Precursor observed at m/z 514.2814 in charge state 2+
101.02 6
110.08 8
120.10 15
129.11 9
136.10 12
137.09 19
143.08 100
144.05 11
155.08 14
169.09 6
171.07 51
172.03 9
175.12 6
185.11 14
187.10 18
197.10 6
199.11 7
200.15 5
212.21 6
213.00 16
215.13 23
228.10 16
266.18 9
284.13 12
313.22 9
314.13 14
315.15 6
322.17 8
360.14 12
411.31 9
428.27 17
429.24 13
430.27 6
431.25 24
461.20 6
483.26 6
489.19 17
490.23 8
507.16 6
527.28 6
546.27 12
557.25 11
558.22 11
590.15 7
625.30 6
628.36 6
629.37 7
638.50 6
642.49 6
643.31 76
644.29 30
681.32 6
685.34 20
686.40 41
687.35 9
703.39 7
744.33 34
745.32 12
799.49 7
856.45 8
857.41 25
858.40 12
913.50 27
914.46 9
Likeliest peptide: AVITPDFEK(+8.01) (very high)
Modified residues: a heavy SILAC label on K9
Calculated mass: 1026.5477 Da
Labelled peaks:
101.02 6 ?
110.08 8 ?
120.10 15 imm(F)
129.11 9 ?
136.10 12 ?
137.09 19 y1-H2O
143.08 100 a2
144.05 11 ?
155.08 14 y1
169.09 6 ?
171.07 51 b2
172.03 9 ?
175.12 6 ?
185.11 14 ?
187.10 18 ?
197.10 6 ?
199.11 7 ?
200.15 5 ?
212.21 6 ?
213.00 16 ?
215.13 23 ?
228.10 16 ?
266.18 9 b3-H2O
284.13 12 y2 or b3
313.22 9 ?
314.13 14 ?
315.15 6 ?
322.17 8 y5²⁺
360.14 12 ?
411.31 9 ?
428.27 17 ?
429.24 13 ?
430.27 6 ?
431.25 24 y3
461.20 6 ?
483.26 6 ?
489.19 17 ?
490.23 8 ?
507.16 6 ?
527.28 6 ?
546.27 12 y4
557.25 11 ?
558.22 11 ?
590.15 7 ?
625.30 6 y5-H2O
628.36 6 ?
629.37 7 ?
638.50 6 ?
642.49 6 ?
643.31 76 y5
644.29 30 y5 isotope
681.32 6 ?
685.34 20 ?
686.40 41 ?
687.35 9 ?
703.39 7 ?
744.33 34 y6
745.32 12 y6 isotope
799.49 7 ?
856.45 8 ?
857.41 25 y7
858.40 12 y7 isotope
913.50 27 ?
914.46 9 ?

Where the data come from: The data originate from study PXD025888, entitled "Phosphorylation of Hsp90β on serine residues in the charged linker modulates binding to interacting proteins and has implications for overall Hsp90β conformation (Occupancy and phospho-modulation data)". The material is from Homo sapiens. MS used: Orbitrap Fusion. Fragment masses are of low resolution, good to about 0.5 m/z.